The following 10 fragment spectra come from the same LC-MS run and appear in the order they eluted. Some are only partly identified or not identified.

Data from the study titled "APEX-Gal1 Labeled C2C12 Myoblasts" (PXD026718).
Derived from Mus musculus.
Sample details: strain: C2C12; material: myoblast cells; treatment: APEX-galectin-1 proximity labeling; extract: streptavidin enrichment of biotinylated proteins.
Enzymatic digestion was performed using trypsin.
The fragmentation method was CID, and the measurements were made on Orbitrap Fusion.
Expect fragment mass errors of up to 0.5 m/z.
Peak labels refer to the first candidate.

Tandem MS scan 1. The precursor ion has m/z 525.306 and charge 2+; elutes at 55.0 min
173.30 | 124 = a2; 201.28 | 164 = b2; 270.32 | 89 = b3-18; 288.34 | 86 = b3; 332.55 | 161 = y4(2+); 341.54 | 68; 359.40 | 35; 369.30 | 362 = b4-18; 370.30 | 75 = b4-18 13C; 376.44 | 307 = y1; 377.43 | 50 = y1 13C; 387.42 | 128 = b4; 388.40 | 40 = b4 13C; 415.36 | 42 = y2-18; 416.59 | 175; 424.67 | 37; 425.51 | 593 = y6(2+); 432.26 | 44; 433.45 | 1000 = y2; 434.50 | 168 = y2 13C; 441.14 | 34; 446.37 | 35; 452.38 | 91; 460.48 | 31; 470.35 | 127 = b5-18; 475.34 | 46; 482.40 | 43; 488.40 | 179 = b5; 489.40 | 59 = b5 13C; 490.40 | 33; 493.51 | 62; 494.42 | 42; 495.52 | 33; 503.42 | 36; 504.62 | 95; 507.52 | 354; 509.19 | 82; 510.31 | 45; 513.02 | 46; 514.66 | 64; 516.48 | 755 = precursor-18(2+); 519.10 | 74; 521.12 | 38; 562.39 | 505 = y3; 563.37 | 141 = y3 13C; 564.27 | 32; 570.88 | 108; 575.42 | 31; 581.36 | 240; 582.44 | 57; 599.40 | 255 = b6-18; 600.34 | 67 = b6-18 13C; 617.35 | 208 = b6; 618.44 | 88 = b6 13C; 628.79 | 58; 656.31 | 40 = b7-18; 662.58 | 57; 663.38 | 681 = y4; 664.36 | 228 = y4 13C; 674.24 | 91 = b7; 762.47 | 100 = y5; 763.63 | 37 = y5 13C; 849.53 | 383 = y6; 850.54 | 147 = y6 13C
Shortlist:
* TVSVTEGK(tmt) (very strong)
Mods: a TMT 6/10/11-plex tag on K8
Neutral mass: 1048.597 Da

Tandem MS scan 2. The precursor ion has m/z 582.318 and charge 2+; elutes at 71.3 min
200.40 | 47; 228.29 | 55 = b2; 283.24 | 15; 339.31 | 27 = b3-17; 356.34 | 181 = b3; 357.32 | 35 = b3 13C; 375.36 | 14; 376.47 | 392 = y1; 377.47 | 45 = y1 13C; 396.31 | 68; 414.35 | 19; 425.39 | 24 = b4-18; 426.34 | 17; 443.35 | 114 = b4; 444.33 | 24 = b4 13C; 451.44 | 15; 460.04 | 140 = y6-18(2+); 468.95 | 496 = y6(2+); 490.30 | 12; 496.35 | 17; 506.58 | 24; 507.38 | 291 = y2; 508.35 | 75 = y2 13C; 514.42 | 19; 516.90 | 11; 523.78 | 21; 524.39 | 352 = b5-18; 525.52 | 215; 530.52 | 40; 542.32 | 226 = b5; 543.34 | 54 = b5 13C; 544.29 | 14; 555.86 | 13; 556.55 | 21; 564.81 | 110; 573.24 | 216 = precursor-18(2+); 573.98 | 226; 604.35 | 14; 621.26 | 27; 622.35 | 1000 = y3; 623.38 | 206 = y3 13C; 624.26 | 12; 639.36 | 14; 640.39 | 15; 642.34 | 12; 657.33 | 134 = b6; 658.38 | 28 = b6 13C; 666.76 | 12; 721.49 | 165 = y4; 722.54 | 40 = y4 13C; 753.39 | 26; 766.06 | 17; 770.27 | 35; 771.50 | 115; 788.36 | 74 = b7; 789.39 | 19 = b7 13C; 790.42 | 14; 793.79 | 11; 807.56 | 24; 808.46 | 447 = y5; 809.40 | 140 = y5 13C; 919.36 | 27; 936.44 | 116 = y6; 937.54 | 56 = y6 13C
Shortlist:
* NLQSVDMK(tmt) (very strong)
Mods: a TMT 6/10/11-plex tag on K8
Neutral mass: 1162.621 Da

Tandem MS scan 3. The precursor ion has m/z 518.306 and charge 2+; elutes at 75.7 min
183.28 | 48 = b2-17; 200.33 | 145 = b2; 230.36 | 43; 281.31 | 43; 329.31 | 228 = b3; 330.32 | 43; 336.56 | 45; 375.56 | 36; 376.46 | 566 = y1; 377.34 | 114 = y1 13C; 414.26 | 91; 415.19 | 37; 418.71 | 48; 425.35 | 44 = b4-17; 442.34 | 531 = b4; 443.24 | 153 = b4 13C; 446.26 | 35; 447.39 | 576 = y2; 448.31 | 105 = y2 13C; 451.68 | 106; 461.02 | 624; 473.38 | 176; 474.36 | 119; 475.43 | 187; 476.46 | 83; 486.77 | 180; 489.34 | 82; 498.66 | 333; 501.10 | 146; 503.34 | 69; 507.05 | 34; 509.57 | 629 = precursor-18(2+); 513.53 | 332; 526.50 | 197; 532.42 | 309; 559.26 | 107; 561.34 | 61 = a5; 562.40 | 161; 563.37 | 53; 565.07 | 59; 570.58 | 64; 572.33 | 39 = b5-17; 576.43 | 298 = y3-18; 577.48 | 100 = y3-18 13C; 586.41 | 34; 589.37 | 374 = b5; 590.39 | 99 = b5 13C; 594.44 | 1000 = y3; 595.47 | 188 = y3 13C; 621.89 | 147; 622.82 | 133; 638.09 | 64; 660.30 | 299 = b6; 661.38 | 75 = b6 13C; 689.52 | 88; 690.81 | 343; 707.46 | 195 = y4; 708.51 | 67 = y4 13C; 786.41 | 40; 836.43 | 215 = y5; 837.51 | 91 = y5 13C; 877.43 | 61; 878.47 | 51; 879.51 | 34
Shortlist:
* AQEIFAK(tmt) (very strong)
Mods: a TMT 6/10/11-plex tag on K7
Neutral mass: 1034.597 Da

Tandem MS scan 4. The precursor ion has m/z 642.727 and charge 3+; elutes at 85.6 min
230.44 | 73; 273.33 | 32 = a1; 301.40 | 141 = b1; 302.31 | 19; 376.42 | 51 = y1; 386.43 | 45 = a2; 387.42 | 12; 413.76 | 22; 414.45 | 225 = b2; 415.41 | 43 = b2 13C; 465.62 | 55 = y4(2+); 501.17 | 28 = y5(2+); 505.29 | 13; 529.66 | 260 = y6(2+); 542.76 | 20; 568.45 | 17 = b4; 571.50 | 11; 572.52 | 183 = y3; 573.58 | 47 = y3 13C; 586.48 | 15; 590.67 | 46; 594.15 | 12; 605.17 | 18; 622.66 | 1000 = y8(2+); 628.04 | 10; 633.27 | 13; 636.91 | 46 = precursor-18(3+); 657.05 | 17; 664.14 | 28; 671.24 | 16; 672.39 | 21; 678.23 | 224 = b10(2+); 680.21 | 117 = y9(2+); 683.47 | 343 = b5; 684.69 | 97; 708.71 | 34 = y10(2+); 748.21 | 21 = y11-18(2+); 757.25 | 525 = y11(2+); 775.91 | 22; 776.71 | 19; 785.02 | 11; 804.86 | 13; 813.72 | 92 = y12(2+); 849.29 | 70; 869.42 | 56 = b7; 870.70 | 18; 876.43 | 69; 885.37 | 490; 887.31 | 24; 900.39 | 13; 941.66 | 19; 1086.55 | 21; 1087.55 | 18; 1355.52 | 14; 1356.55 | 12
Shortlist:
* (tmt)-ALPGN(deam)GEGAK(tmt)PVK(tmt) (very strong)
Mods: a TMT 6/10/11-plex tag on the N-terminus, deamidation on N5, a TMT 6/10/11-plex tag on K10 and a TMT 6/10/11-plex tag on K13
Neutral mass: 1925.159 Da

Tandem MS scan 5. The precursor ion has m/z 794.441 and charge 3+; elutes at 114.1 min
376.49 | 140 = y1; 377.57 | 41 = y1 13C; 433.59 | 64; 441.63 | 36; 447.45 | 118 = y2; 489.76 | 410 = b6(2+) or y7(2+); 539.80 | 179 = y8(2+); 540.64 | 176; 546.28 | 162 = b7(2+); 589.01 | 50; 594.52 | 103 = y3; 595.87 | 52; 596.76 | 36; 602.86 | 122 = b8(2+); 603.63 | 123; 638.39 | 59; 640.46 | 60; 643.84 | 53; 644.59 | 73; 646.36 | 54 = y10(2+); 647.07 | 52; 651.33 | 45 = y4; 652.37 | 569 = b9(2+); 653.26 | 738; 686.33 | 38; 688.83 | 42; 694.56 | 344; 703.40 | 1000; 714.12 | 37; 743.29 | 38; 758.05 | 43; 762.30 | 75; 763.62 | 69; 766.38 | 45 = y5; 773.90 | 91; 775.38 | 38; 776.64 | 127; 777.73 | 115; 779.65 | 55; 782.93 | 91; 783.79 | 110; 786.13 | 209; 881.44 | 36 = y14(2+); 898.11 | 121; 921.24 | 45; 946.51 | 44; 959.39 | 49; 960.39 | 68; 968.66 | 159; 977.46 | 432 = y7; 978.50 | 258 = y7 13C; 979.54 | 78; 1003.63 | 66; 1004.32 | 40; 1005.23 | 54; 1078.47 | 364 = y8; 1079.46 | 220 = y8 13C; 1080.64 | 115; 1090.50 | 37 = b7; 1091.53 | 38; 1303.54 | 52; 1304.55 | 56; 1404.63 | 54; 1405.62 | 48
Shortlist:
* K(tmt)VYEEVLNVTPNDGFAK(tmt) (moderate)
* (tmt)-KVYEEVLNVTPNDGFAK(tmt) (very weak)
The fragments leave the site open.
Neutral mass: 2380.301 Da

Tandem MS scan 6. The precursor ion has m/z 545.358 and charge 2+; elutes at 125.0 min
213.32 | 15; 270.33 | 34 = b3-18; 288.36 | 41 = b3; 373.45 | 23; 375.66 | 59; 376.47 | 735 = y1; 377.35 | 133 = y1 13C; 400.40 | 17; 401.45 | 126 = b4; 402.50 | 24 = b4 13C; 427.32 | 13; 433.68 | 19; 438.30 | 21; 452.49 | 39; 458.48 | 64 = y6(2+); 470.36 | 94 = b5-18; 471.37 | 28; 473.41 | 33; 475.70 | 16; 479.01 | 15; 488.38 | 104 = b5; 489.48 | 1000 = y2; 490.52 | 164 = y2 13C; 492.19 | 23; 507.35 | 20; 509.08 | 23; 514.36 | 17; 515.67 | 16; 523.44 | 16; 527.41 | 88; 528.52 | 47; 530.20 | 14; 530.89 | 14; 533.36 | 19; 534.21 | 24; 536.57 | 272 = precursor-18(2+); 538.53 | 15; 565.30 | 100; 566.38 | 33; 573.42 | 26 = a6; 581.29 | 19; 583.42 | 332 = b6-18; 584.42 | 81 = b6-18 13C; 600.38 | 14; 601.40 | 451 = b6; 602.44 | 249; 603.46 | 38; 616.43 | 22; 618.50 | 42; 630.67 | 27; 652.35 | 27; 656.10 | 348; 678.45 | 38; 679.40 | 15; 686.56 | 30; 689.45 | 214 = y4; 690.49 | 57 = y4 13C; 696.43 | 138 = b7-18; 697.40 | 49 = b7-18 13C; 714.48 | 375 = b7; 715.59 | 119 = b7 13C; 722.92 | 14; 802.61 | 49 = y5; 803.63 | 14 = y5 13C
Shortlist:
* SSILSLIK(tmt) (very strong)
Mods: a TMT 6/10/11-plex tag on K8
Neutral mass: 1088.701 Da

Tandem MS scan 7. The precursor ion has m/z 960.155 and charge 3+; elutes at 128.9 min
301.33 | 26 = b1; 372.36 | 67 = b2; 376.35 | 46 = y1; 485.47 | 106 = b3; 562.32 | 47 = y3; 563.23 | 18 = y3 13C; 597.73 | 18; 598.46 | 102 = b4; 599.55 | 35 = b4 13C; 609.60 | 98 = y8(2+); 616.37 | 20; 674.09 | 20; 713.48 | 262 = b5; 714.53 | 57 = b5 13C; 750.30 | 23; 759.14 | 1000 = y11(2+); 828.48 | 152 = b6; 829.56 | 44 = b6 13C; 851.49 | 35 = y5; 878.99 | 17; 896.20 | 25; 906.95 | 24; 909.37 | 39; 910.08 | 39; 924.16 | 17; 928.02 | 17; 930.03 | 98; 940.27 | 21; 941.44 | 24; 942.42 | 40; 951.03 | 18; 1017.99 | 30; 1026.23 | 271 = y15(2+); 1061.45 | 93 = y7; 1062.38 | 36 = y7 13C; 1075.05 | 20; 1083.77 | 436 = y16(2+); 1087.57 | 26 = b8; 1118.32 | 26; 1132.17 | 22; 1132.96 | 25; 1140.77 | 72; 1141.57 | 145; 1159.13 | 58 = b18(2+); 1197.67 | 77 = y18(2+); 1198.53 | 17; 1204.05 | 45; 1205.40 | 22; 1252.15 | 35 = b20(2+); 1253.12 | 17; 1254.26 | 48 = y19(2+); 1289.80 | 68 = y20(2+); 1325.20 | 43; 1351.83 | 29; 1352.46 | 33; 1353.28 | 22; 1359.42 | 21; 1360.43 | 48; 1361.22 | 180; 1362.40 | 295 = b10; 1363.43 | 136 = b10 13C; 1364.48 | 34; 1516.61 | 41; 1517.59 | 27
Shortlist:
* (tmt)-AALLN(deam)DC(cam)VC(cam)DGLERPIC(cam)ESVK(tmt) (very strong)
Mods: a TMT 6/10/11-plex tag on the N-terminus, deamidation on N5, carbamidomethylation on C7, carbamidomethylation on C9, carbamidomethylation on C17 and a TMT 6/10/11-plex tag on K21
Neutral mass: 2877.443 Da

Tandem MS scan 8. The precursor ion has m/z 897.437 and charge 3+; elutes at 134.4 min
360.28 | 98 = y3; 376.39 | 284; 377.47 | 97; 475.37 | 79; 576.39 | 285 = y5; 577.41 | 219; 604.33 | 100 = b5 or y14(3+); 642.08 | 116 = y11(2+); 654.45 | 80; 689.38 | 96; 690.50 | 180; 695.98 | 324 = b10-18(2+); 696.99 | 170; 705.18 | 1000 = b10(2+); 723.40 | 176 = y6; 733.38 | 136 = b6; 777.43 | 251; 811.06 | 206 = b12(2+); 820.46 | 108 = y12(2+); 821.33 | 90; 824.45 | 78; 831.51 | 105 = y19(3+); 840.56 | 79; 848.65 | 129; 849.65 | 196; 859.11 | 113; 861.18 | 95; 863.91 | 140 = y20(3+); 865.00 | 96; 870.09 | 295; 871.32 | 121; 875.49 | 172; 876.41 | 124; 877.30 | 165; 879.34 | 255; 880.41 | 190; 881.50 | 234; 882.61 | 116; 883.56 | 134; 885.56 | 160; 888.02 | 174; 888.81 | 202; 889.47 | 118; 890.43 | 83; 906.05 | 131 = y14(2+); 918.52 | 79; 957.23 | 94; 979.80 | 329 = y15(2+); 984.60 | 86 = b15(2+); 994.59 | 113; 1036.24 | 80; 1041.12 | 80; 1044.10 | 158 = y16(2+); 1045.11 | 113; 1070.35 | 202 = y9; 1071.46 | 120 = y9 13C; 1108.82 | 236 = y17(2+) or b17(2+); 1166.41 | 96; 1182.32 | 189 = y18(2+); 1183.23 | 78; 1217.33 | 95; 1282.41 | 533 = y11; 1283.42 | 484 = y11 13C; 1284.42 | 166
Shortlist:
* TPEFEEFNGK(tmt)PDSLFFTDGQR (very strong)
Mods: a TMT 6/10/11-plex tag on K10
Neutral mass: 2689.289 Da

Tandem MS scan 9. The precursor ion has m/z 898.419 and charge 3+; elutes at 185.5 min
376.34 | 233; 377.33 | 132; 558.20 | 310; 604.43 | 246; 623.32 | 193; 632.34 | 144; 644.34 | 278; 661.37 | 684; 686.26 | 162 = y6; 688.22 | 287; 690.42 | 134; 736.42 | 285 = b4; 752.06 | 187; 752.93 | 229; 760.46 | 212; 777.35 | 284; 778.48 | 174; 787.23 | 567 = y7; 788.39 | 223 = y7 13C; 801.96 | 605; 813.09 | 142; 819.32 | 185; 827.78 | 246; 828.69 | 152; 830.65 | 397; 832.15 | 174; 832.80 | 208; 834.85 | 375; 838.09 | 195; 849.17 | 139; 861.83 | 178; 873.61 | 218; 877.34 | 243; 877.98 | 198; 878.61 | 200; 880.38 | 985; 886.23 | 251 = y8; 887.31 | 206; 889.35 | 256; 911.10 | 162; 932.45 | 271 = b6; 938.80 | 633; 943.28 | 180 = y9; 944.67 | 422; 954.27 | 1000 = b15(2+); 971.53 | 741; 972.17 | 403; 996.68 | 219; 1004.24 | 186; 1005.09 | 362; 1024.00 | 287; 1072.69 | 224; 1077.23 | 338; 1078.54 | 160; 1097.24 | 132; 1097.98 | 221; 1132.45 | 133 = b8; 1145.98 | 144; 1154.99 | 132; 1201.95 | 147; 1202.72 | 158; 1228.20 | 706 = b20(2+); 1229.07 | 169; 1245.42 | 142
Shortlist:
* (tmt)-AC(cam)QFPVSLLEEC(cam)SGVTDANFGY (strong)
Mods: a TMT 6/10/11-plex tag on the N-terminus, carbamidomethylation on C2 and carbamidomethylation on C12
Neutral mass: 2692.235 Da

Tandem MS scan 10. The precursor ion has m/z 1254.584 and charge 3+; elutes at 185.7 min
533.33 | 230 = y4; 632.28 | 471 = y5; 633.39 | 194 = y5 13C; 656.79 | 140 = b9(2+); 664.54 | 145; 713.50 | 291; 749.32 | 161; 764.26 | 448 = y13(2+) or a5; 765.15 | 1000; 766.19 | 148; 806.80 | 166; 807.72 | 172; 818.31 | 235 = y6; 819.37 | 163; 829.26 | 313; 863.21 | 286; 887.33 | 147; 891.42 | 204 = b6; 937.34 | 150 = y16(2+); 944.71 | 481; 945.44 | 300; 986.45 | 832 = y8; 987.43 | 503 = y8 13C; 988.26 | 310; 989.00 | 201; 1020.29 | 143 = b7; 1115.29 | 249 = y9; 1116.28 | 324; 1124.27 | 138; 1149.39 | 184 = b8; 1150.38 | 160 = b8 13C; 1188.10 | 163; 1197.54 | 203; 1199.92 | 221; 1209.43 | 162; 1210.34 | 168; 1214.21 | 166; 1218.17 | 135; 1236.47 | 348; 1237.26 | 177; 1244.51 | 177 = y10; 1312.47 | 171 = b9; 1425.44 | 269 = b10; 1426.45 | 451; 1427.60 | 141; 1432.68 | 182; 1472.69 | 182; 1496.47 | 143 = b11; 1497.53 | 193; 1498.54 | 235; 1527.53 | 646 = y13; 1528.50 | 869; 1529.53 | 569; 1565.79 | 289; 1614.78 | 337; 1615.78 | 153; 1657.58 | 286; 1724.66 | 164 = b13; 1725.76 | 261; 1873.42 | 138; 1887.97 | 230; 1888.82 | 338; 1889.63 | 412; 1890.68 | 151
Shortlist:
* (tmt)-DGYVQVEEYIADLYSEEPGEEEPAWVQTER at M+2 (very strong)
Mods: a TMT 6/10/11-plex tag on the N-terminus
Neutral mass: 3760.730 Da (M+2 peak)